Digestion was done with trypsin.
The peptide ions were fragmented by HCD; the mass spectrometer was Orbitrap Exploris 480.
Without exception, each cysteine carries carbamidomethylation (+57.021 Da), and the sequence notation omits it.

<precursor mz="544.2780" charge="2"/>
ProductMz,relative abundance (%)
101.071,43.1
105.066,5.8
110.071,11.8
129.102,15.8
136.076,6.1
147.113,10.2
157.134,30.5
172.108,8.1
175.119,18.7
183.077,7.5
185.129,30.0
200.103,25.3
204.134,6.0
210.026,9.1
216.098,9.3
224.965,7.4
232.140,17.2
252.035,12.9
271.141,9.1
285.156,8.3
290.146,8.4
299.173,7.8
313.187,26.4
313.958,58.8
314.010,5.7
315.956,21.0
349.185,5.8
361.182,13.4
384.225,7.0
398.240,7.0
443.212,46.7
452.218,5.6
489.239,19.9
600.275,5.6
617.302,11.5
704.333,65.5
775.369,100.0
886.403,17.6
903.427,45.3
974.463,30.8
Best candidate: IAQASQQEGR
Assignment confidence: firm, 99%
PTMs: none
Formula: C43H74N16O17
Theoretical neutral mass: 1086.5418 Da
Mass error: -0.3 ppm
Explained intensity: 73%
Backbone bonds with an ion: 9 of 9
Order not shown by the fragments: none
Fragment assignments:
ion	m/z
y1 +R	175.12
y2 +G	232.14
y3 +E	361.18
y4 +Q	489.24
y5 +Q	617.30
y6 +S	704.33
y7 +A	775.37
y8 +Q	903.43
y8^2+	452.22
y9 +A	974.46
b2 +IA	185.13
b3 +Q	313.19
b4 +A	384.23
y5-NH3	600.28
y8-NH3	886.40
y8-H2O^2+	443.21
a2	157.13
int AQ-CO	172.11
int AQ	200.10
int SQ	216.10
int AQA	271.14
immonium Q	101.07